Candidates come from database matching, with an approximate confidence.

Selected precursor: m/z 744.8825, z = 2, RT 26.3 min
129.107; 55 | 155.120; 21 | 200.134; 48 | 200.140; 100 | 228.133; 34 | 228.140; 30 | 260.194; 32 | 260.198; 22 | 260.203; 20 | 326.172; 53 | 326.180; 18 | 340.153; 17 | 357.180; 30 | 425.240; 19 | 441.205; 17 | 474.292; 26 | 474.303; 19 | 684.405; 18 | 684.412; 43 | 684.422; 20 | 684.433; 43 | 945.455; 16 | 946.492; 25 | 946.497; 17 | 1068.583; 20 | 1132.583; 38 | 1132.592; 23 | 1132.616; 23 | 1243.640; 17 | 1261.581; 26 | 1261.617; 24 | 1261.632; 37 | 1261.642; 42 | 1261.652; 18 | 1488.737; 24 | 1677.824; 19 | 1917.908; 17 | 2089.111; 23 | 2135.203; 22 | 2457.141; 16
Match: NIESVM(+15.99)DPIDVKI
Reliability: secure, 99%
Modifications: oxidation on M6 | Monoisotopic mass: 1487.7541 Da | Matched intensity: 39% | Cleavages seen: 6 of 12 | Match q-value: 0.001 | Neutral mass: 1487.750 Da | Order not shown by the fragments: N1-I2, S4-V5, M6-D7, P8-I9, D10-V11, K12-I13
Peak labels: y2 = 260.20, y4 = 474.29, y6 = 684.43, y8 = 946.49, y10 = 1132.59, y11 = 1261.63, b2 = 228.13, b3 = 357.18, y11-H2O = 1243.64, b3-NH3 = 340.15, a2 = 200.14, int DPI = 326.17, int PIDV = 425.24

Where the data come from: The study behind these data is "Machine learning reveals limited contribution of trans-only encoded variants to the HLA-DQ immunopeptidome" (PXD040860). Source organism: Homo sapiens. Recorded for this sample: run type: fraction series; strain: IHW09084; material: HLA-homozygous B lymphoblastoid cells; medium: RPMI with 15% fetal bovine serum and sodium pyruvate; extract: HLA-DQ-bound peptides (SPVL3 antibody affinity eluate); fraction: RP-HPLC fraction 24. Proteolytic digestion was not part of the sample preparation. Instrument: TripleTOF 5600.